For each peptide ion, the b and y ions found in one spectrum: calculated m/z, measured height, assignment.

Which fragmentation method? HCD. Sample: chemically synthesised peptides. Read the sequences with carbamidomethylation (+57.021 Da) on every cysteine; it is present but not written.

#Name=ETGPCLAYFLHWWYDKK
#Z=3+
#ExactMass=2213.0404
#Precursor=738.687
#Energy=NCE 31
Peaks
147.113   22% y1; 231.098   5% b2; 275.208   56% y2; 390.235   9% y3; 531.761   19% y7 2+; 553.298   13% y4
588.303   13% y8 2+; 661.838   16% y9 2+; 739.377   39% y5; 743.369   35% y10 2+; 778.888   100% y11 2+; 835.430   56% y12 2+
915.445   36% y13 2+; 925.457   31% y6; 963.972   20% y14 2+; 992.482   28% y15 2+; 1062.516   27% y7; 1175.600   13% y8
1322.668   10% y9; 1485.731   6% y10; 1556.769   4% y11
$$$$

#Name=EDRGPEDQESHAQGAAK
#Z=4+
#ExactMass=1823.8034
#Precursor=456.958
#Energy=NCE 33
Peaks
147.113   71% y1; 218.150   47% y2; 289.187   18% y3; 341.685   59% y7 2+; 346.208   47% y4; 385.201   59% y8 2+
401.178   6% b3; 449.723   35% y9 2+; 458.199   41% b4; 474.267   29% y5; 513.752   12% y10 2+; 545.304   100% y6
555.252   18% b5; 565.928   12% y16 3+; 571.265   47% y11 2+; 682.363   41% y7; 684.295   12% b6; 769.395   47% y8
799.322   18% b7; 898.438   18% y9
$$$$

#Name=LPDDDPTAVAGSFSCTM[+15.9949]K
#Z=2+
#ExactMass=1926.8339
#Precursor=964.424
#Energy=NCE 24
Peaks
147.113   3% y1; 211.144   3% b2; 294.148   3% y2; 326.171   4% b3; 395.196   4% y3; 441.198   19% b4
555.227   4% y4; 556.225   100% b5; 642.259   11% y5; 686.815   10% y13 2+; 754.325   10% b7; 789.327   11% y6
825.362   22% b8; 859.356   3% y16 2+; 876.359   16% y7; 907.882   38% y17 2+; 924.431   51% b9; 933.380   59% y8
995.468   22% b10; 1004.418   80% y9; 1052.490   4% b11; 1103.486   29% y10; 1174.523   10% y11; 1275.571   4% y12
1372.624   63% y13; 1373.622   33% b14; 1487.651   9% y14
$$$$